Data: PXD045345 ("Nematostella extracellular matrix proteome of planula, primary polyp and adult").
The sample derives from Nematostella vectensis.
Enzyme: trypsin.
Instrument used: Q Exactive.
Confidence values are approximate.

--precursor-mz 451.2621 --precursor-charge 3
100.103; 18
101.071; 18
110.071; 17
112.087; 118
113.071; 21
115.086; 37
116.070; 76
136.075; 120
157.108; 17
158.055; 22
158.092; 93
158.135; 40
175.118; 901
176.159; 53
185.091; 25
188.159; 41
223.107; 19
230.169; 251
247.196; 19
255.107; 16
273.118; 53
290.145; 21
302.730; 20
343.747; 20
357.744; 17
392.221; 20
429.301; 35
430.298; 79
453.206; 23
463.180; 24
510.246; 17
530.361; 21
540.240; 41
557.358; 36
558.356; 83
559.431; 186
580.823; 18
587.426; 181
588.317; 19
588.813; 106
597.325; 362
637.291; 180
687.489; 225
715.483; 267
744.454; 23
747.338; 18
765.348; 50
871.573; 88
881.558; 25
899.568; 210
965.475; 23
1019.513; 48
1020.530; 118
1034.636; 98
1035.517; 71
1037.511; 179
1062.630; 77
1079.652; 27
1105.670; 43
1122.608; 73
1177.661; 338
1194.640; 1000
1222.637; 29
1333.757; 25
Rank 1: [TMT6plex]-K[TMT6plex]QPSYDR [99%]
Chemical formula: C54[13C]8H100N14[15N]2O17
Monoisotopic mass: 1350.7661 Da
Intensity explained: 56%
Protein match: Microtubule-actin cross-linking factor 1 (NEMVEDRAFT_v1g189121, A7SF35)
Protein positions: 1100-1106
Fragment matches:
* 175.118 = y1
* 290.145 = y2
* 453.206 = y3
* 540.240 = y4
* 637.291 = y5
* 765.348 = y6
* 587.426 = b1
* 715.483 = b2
* 899.568 = b4
* 1062.630 = b5
* 1177.661 = b6
* 157.108 = y1-H2O
* 158.092 = y1-NH3
* 273.118 = y2-NH3
* 747.338 = y6-H2O
* 881.558 = b4-H2O
* 580.823 = b6-NH3++
* 559.431 = a1
* 687.489 = a2
* 871.573 = a4
* 1034.636 = a5
* 185.091 = PS internal
* 463.180 = PSYD internal
* 101.071 = imm. Q
* 112.087 = imm. R-NH3
* 136.075 = imm. Y
* 230.169 = whole tag